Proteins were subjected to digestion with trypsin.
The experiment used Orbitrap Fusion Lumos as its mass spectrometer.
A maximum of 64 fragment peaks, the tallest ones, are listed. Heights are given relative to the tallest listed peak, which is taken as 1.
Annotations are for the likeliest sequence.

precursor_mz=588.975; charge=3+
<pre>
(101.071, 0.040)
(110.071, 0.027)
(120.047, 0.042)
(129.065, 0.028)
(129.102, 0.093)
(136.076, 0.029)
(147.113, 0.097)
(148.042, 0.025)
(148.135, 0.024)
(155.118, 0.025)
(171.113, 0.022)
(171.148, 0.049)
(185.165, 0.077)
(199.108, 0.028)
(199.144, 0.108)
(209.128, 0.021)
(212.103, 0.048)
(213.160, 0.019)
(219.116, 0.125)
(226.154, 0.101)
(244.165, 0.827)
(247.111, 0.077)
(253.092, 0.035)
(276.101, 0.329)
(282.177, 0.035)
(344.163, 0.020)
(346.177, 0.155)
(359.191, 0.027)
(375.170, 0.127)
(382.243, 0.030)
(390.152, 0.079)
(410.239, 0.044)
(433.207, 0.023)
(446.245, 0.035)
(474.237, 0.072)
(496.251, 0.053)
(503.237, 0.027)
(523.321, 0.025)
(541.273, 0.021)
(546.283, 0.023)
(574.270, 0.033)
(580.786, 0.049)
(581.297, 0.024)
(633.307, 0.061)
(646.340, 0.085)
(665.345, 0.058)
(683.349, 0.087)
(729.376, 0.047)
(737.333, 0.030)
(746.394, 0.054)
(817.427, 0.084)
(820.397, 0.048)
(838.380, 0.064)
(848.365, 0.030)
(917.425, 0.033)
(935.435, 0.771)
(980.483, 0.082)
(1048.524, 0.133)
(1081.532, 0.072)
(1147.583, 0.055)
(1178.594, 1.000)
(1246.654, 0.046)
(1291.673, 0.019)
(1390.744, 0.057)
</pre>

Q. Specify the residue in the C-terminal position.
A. Lysine, i.e. K.

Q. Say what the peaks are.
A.
y1: 147.11
y2: 244.17
y3: 359.19
y4: 496.25
y5: 633.31
y6: 746.39
y7: 817.43
y8: 980.48
y9: 1081.53
y9(2+): 541.27
y10: 1178.59
y11: 1291.67
y11(2+): 646.34
y12: 1390.74
b3: 276.10
b4: 375.17
b5: 474.24
y1-H2O: 129.10
y2-H2O: 226.15
a5: 446.25
PT-CO internal: 171.11
VV-CO internal: 171.15
VI-CO internal: 185.17
PT internal: 199.11
VV internal: 199.14
VI internal: 213.16
HD internal: 253.09
HHD internal: 390.15
PTYA internal: 433.21
LHHD internal: 503.24
PTYALH internal: 683.35
imm. H: 110.07
imm. Y: 136.08

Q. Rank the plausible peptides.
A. GSMVVIPTYALHHDPK (0.99)

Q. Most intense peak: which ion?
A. At m/z 1178.594: y10, corresponding to the last 10 residues (PTYALHHDPK), charge 1+.

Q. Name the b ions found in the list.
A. b3, b4 and b5.

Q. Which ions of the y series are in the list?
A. y1, y2, y3, y4, y5, y6, y7, y8, y9, y10, y11 and y12.

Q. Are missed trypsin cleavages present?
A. None were missed.